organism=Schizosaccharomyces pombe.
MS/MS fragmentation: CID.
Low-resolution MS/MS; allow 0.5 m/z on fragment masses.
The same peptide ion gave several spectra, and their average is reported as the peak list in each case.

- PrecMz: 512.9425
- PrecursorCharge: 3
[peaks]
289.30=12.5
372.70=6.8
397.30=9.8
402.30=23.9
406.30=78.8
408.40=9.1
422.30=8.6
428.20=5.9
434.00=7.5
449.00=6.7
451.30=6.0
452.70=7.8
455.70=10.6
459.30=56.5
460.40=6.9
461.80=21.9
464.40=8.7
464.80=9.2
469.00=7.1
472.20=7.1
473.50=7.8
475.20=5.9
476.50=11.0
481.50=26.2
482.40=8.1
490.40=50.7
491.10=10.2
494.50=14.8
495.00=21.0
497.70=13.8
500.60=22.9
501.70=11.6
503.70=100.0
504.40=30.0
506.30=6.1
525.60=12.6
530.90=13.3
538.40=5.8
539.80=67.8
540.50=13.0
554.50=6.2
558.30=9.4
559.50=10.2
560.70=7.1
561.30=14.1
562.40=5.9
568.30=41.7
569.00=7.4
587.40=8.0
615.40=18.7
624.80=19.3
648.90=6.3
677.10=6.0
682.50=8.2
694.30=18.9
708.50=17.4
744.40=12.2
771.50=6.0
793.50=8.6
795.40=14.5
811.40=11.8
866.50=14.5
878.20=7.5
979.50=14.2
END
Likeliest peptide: HQVDTIVEGVGINR [99%]
Modifications: none
Elemental formula: C65H109N21O22
Calculated monoisotopic mass: 1535.8056 Da
Explained intensity: 41%
Backbone bonds with an ion: 7 of 13
Organism: Schizosaccharomyces pombe
Order taken from the database: H1-I6, N13-R14
Marked peaks:
| m/z | ion |
|---|---|
| 289.30 | y2 +NR |
| 402.30 | y3 +I |
| 459.30 | y4 +G |
| 558.30 | y5 +V |
| 615.40 | y6 +G |
| 744.40 | y7 +E |
| 372.70 | y7 2+ |
| 422.30 | y8 2+ +V |
| 694.30 | b6 |
| 793.50 | b7 +V |
| 397.30 | b7 2+ |
| 461.80 | b8 2+ +E |
| 979.50 | b9 +G |
| 490.40 | b9 2+ |
| 539.80 | b10 2+ +V |
| 568.30 | b11 2+ +G |
| 624.80 | b12 2+ +I |
| 530.90 | b10-H2O 2+ |
| 559.50 | b11-H2O 2+ |
| 460.40 | y4 iso1 |